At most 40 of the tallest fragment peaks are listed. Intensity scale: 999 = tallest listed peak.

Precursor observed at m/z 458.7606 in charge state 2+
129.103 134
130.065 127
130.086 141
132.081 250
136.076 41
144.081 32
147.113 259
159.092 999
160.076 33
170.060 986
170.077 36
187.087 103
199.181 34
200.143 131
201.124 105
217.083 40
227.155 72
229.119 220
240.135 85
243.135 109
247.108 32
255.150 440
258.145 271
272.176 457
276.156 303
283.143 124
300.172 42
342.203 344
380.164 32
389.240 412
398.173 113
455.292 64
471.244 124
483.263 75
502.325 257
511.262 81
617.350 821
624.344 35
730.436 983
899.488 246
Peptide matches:
  WLDLLEK: about even, 50%
  WLDILEK: about even, 50%
I/L variants: identical fragment masses.
Fragment assignments, taking the likeliest candidate:
129.103 → y1-H2O+
130.086 → y1-NH3+
147.113 → y1+
159.092 → immonium W
201.124 → int. LD-CO
229.119 → int. LD
243.135 → int. LE
258.145 → y2-H2O+
272.176 → a2+
276.156 → y2+
300.172 → b2+
342.203 → int. LDL
389.240 → y3+
471.244 → int. DLLE
502.325 → y4+
617.350 → y5+
730.436 → y6+

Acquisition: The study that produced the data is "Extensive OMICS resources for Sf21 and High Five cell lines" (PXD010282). The study's record names Spodoptera frugiperda and Trichoplusia ni. Cleaved with trypsin. The peak lists were processed by MaxQuant, which moves fragments of known charge to their 1+ m/z.